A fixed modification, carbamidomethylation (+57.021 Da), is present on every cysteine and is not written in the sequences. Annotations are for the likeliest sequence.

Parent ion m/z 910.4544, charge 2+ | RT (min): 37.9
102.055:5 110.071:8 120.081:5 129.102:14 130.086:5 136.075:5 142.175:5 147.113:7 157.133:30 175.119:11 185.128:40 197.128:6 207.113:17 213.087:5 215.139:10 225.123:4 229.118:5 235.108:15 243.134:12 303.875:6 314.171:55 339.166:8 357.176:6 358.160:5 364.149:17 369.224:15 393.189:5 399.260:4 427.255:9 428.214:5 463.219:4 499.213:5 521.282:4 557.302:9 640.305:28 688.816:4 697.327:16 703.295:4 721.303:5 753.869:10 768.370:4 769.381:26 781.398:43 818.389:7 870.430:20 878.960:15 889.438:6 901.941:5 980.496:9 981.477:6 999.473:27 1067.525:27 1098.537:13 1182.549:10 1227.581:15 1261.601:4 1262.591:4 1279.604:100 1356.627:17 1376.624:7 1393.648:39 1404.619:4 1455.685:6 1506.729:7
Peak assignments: 175.119 [y_1], 393.189 [y_2], 521.282 [y_3], 781.398 [y_5], 980.496 [y_7], 1067.525 [y_8], 1182.549 [y_9], 1279.604 [y_10], 640.305 [y_10++], 1393.648 [y_11], 697.327 [y_11++], 1506.729 [y_12], 753.869 [y_12++], 818.389 [y_13++], 185.128 [b_2], 314.171 [b_3], 427.255 [b_4], 1261.601 [y_10-H2O], 1376.624 [y_11-NH3], 688.816 [y_11-NH3++], 157.133 [a_2], 399.260 [a_4], 901.941 [prec-NH3++], 213.087 [internal PD], 215.139 [internal IE-CO], 225.123 [internal IE-H2O], 243.134 [internal IE], 339.166 [internal EIN-H2O], 357.176 [internal EIN], 499.213 [internal PDSAQ], 102.055 [immonium E], 136.075 [immonium Y]
First choice: AIEINPDSAQPYKW(diox)R
Estimated confidence: 0.90
Could also be: -
PTMs: dioxidation on W14 | Chemical formula: C81H122N22O26 | Error: +2.3 ppm | Cleavages seen: 11 of 14 | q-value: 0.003 | Precursor neutral mass: 1818.894 Da | Order not fixed by the main ion series: A1-I2, A9-Q10, P11-Y12

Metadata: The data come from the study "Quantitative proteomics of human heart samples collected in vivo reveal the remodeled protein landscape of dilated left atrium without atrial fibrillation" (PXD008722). The biological source of the sample is Homo sapiens. enzyme=trypsin. Instrument and fragmentation method: Q Exactive, HCD.